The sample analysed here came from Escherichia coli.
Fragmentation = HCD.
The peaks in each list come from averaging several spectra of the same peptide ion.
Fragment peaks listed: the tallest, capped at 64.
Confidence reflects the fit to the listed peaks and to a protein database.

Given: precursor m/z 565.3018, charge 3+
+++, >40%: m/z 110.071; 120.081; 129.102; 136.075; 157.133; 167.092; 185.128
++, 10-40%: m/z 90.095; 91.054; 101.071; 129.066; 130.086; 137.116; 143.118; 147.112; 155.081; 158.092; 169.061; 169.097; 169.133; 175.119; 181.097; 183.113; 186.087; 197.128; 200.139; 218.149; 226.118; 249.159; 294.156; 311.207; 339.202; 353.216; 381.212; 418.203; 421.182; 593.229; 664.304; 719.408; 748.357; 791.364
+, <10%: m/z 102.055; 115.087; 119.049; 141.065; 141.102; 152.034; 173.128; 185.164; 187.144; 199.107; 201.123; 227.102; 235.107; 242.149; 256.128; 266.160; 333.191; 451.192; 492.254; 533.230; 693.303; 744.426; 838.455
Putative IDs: {"LAVGDPEH[+57.0215]VPAGIYAK": "about even", "LAVGDPE[+57.0215]HVPAGIYAK": "less likely", "LAVGD[+57.0215]PEHVPAGIYAK": "less likely"}
These differ only in where the modification sits.
Organism: Escherichia coli
Assignments (best match):
m/z 147.112: y(1)
m/z 218.149: y(2)
m/z 381.212: y(3)
m/z 719.408: y(7)
m/z 185.128: b(2)
m/z 129.102: y(1)-H2O
m/z 130.086: y(1)-NH3
m/z 200.139: y(2)-H2O
m/z 201.123: y(2)-NH3
m/z 157.133: a(2)
m/z 226.118: int. PAG
m/z 242.149: int. AGI
m/z 339.202: int. PAGI
m/z 421.182: int. PEH[+57.0215]
m/z 102.055: immonium E
m/z 110.071: immonium H
m/z 136.075: immonium Y